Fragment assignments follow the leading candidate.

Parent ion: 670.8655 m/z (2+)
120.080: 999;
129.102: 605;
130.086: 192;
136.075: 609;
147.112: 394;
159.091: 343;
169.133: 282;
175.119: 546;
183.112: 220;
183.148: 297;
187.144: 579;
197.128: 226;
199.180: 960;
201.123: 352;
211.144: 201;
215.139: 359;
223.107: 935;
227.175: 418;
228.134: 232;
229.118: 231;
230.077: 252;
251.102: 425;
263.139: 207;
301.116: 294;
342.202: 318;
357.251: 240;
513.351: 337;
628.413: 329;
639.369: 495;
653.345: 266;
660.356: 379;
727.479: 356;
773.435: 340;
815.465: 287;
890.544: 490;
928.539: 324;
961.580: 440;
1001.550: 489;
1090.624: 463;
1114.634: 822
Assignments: Imm-Y (136.075) | y1 (175.119) | a2 (223.107) | b2 (251.102) | y5 (628.413) | y6 (727.479) | y7 (890.544) | y8 (961.580) | y9 (1090.624)
Peptide call: SYEAYVLNILR (prob. 99%)
PTMs: none
Molecular formula: C62H97N15O18
Error: +2.1 ppm
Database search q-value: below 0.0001
Precursor neutral mass: 1339.716 Da

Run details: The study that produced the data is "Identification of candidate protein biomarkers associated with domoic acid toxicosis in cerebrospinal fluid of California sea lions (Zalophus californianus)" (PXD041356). The sample under study is from Zalophus californianus. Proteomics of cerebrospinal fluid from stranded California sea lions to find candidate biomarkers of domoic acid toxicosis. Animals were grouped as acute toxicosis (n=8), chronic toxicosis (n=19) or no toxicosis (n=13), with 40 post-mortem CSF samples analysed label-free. Experimental condition: material: cerebrospinal fluid; setting: stranded animals in rehabilitation, collected post-mortem. Digestion protease: trypsin. Spectra from Orbitrap Fusion Lumos.